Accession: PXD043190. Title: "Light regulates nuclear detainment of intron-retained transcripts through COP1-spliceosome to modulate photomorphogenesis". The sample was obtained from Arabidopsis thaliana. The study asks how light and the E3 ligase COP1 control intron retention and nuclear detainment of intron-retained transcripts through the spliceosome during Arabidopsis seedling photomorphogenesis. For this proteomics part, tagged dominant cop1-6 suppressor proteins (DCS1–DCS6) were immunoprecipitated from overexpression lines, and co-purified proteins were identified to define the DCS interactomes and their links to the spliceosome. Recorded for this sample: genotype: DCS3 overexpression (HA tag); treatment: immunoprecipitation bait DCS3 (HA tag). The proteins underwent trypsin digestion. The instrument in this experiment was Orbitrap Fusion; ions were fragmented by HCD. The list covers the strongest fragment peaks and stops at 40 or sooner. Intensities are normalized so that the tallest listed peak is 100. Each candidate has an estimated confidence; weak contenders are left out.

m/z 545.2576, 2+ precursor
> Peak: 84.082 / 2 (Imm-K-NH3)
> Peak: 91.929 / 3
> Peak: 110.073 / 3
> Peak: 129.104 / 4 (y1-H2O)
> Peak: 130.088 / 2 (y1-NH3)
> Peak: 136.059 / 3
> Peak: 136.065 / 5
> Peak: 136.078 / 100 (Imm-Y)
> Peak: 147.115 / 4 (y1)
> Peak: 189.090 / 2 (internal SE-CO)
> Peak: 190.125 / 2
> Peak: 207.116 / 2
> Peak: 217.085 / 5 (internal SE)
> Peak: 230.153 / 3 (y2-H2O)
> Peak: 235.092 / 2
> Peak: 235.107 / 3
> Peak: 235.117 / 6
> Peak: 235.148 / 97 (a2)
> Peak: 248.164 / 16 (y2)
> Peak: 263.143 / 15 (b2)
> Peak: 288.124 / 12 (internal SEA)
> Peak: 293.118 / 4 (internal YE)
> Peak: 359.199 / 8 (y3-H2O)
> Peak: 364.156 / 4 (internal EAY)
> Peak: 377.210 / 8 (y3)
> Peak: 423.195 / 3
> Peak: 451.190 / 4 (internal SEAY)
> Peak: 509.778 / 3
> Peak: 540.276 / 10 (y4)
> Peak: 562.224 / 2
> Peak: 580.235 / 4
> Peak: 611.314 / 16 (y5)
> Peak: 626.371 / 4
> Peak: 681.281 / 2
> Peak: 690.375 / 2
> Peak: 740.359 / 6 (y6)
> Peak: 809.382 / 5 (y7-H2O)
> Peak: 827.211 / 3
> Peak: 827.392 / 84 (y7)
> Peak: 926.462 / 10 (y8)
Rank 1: YVSEAYETK
Match probability: 99%
Modifications: none
Formula: C49H72N10O18
Measured neutral mass: 1088.501 Da